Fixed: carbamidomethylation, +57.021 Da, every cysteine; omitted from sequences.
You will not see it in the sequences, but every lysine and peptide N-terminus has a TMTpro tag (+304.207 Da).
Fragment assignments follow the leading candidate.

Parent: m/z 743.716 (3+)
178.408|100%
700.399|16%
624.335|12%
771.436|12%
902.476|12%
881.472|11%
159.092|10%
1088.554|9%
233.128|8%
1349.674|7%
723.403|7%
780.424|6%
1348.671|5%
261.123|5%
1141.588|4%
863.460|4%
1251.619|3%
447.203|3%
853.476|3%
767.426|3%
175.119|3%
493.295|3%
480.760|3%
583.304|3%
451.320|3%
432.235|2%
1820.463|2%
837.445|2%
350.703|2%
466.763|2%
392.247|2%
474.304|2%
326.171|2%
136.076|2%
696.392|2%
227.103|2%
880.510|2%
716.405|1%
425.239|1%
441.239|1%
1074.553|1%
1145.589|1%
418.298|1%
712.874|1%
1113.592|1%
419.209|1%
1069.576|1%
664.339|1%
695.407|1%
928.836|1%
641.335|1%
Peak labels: imm. Y at 136.076, imm. W at 159.092, y1+ at 175.119, int(PE) at 227.103, int(PY-CO) at 233.128, int(PY) at 261.123, int(PEV) at 326.171, y6++ at 350.703, b1+ at 392.247, int(PEVV) at 425.239, int(PYW) at 447.203, y4+ at 474.304, b2+ at 493.295, b3+ at 624.335, a4+ at 695.407, y6+ at 700.399, b4+ at 723.403, y7+ at 771.436, b5+ at 780.424, a6+ at 853.476, b6-H2O+ at 863.460, b6+ at 881.472, y8+ at 902.476, y9+ at 1088.554, a8+ at 1113.592, b8+ at 1141.588, y10+ at 1251.619, y11+ at 1348.671, y11+ 13C at 1349.674
Best candidate: STMVGTPYWMAPEVVTR
Posterior probability: 99%
Modifications: only the fixed ones; Elemental formula: C94[13C]7H158N22[15N]2O28S2; Bonds covered: 13 of 16; Measured neutral mass: 2228.126 Da

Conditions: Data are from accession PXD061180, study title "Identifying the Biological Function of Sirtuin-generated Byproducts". In terms of species, the sample is from Homo sapiens. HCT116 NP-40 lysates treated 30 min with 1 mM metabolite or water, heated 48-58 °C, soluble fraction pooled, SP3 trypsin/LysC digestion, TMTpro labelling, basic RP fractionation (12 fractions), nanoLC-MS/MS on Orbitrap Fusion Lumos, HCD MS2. Sample details: strain: HCT116; material: cell lysate; extract: soluble fraction after 48-58 °C heat gradient; multiplexed treatments: water control, O-acetyl-ADP-ribose, ADP-ribose, nicotinamide, NAD, AMP (1 mM each). Protein digestion was performed with trypsin. Acquisition details: instrument Orbitrap Fusion Lumos, fragmentation HCD.